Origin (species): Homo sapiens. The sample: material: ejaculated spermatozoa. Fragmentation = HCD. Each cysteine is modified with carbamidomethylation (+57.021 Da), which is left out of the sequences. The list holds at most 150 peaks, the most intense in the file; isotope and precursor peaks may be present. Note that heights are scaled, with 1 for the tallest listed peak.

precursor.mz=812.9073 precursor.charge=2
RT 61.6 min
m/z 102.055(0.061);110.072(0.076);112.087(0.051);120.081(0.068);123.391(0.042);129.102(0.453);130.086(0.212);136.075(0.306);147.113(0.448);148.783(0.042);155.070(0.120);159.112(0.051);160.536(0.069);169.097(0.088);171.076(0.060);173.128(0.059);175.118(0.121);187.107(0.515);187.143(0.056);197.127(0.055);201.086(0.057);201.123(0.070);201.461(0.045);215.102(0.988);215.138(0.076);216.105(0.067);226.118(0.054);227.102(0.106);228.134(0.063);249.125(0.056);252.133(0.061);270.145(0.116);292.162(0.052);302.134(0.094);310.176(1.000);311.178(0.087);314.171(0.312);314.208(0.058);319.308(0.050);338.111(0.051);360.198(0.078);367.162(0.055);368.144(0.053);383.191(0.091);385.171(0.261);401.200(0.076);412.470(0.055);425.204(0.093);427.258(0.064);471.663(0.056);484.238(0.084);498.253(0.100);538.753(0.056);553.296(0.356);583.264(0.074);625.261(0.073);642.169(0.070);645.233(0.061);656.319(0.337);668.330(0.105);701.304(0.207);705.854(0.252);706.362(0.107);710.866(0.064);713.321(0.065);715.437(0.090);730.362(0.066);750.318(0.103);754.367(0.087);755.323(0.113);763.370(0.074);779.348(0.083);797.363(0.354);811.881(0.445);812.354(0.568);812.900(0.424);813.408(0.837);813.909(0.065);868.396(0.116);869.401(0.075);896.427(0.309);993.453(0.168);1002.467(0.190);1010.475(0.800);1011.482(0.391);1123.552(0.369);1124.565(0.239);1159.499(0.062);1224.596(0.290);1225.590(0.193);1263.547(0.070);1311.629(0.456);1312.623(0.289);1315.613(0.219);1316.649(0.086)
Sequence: VDVSTLNVEDKDYK
Confidence: secure, 99%
Other contenders: -
Modifications: none
Elemental formula: C70H113N17O27
Theoretical neutral mass: 1623.7992 Da
Mass error: +0.5 ppm
Explained intensity: 65%
Bond coverage: 13 of 13
Taxon: Homo sapiens
Stretches of unproven order: none
Fragment assignments: 147.113 = y1, 310.176 = y2, 425.204 = y3, 553.296 = y4, 668.330 = y5, 797.363 = y6, 896.427 = y7, 1010.475 = y8, 1123.552 = y9, 1224.596 = y10, 1311.629 = y11, 656.319 = y11++, 705.854 = y12++, 763.370 = y13++, 215.102 = b2, 314.171 = b3, 401.200 = b4, 1315.613 = b12, 129.102 = y1-H2O, 130.086 = y1-NH3, 292.162 = y2-H2O, 779.348 = y6-H2O, 993.453 = y8-NH3, 754.367 = y13-H2O++, 383.191 = b4-H2O, 484.238 = b5-H2O, 187.107 = a2, 812.900 = parent++, 187.143 = int TL-CO, 197.127 = int TL-H2O, 215.138 = int TL, 228.134 = int LN, 302.134 = int DVS, 102.055 = immonium E, 136.075 = immonium Y, 216.105 = b2 isotope, 311.178 = y2 isotope, 706.362 = y12++ isotope, 1011.482 = y8 isotope, 1124.565 = y9 isotope, 1225.590 = y10 isotope, 1312.623 = y11 isotope